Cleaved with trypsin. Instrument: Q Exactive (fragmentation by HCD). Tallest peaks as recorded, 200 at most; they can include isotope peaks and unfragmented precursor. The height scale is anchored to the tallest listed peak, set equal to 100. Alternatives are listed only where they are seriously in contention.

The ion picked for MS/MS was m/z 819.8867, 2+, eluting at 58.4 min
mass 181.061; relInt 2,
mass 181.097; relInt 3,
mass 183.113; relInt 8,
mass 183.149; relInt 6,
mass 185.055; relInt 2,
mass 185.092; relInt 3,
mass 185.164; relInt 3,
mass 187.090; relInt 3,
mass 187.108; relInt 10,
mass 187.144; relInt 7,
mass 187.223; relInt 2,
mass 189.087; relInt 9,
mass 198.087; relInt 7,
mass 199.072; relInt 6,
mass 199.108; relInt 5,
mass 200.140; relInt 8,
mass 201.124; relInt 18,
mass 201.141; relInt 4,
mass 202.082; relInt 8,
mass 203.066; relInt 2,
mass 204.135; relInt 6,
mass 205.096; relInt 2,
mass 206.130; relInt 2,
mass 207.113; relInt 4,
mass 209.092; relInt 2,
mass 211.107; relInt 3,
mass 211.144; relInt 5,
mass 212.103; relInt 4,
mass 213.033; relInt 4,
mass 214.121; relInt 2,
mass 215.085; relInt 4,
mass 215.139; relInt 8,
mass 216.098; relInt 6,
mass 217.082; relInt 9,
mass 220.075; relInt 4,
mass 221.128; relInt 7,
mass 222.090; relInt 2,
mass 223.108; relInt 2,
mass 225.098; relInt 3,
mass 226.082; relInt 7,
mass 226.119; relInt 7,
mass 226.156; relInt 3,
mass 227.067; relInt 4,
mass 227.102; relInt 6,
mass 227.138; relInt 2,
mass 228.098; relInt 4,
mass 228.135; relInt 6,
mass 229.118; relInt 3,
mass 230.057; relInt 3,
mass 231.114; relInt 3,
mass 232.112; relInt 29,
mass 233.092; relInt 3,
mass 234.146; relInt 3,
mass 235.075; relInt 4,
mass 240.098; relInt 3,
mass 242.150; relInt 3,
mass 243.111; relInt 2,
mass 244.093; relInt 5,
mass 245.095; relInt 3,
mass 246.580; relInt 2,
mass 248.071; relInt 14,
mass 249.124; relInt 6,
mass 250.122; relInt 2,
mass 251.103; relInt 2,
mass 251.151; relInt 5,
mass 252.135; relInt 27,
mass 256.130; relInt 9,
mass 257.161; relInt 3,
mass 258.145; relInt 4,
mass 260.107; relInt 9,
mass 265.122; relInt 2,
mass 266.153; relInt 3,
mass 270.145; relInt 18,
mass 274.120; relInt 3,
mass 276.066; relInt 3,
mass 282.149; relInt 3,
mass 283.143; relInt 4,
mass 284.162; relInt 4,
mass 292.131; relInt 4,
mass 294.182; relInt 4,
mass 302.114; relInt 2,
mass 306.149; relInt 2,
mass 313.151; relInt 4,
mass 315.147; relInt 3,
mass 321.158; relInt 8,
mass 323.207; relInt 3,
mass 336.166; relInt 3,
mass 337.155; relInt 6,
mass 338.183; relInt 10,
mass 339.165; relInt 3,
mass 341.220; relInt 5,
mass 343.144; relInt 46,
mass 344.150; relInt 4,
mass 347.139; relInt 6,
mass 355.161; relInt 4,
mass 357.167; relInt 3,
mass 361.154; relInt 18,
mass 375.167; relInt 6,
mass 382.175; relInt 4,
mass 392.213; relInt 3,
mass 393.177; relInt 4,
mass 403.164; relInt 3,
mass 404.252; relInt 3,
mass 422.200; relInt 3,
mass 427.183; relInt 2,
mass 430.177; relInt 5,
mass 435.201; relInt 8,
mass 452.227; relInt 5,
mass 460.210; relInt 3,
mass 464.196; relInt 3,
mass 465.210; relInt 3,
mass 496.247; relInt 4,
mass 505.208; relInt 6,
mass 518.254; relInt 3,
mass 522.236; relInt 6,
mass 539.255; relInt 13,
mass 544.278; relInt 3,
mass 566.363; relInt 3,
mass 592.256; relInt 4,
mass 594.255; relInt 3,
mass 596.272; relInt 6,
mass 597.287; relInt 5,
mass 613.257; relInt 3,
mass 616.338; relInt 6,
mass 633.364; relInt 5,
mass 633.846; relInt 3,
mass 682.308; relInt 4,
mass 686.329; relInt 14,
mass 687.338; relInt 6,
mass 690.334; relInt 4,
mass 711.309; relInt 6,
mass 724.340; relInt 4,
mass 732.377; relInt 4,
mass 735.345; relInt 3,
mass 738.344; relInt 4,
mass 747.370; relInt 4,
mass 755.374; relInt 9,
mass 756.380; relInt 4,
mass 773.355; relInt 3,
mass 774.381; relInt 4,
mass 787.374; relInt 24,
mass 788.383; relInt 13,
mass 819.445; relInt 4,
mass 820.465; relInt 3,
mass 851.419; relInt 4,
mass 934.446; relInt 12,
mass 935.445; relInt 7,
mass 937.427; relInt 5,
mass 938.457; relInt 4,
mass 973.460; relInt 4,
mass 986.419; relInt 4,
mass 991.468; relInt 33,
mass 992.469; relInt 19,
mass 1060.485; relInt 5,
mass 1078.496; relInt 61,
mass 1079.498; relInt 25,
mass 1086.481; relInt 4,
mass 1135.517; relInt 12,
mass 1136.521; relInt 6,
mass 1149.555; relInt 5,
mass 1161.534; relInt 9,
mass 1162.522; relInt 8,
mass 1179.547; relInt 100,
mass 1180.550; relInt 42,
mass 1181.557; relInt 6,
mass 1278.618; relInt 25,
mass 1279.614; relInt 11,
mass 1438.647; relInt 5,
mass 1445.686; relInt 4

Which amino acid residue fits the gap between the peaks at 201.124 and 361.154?
The step is 160.030; cysteine (C) with carbamidomethylation has residue mass 160.031 and matches it.

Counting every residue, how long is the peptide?
Residues: 14.

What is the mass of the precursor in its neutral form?
That works out to 1637.759 Da: (m/z − 1.00728) × 2.

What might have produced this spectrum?
- LSC(cam)VTSGFTFSNYR (99%)

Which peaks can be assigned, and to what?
[(183.113, "b2-H2O"), (189.087, "int(TS)"), (201.124, "b2"), (202.082, "int(SN)"), (205.096, "int(GF)"), (220.075, "int(SC(cam)-CO)"), (221.128, "int(FT-CO)"), (231.114, "int(FT-H2O)"), (232.112, "int(C(cam)V-CO)"), (248.071, "int(SC(cam))"), (249.124, "int(FT)"), (260.107, "int(C(cam)V)"), (274.120, "int(SGF-H2O)"), (292.131, "int(SGF)"), (321.158, "y2-NH3"), (338.183, "y2"), (343.144, "b3-H2O"), (344.150, "b3-H2O 13C"), (347.139, "int(SC(cam)V)"), (361.154, "b3"), (393.177, "int(TSGF)"), (435.201, "y3-NH3"), (452.227, "y3"), (522.236, "y4-NH3"), (539.255, "y4"), (686.329, "y5"), (687.338, "y5 13C"), (711.309, "y12-NH3^2+"), (787.374, "y6"), (788.383, "y6 13C"), (934.446, "y7"), (935.445, "y7 13C"), (973.460, "y8-H2O"), (991.468, "y8"), (992.469, "y8 13C"), (1060.485, "y9-H2O"), (1078.496, "y9"), (1079.498, "y9 13C"), (1161.534, "y10-H2O"), (1162.522, "y10-NH3"), (1179.547, "y10"), (1180.550, "y10 13C"), (1181.557, "y10 13C2"), (1278.618, "y11"), (1279.614, "y11 13C"), (1438.647, "y12")]

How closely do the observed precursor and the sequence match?
m/z (calc) = 819.8827; error = +4.9 ppm.

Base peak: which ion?
Identity of m/z 1179.547: y10 - the last 10 residues (TSGFTFSNYR), charge 1+.

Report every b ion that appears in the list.
b2 and b3.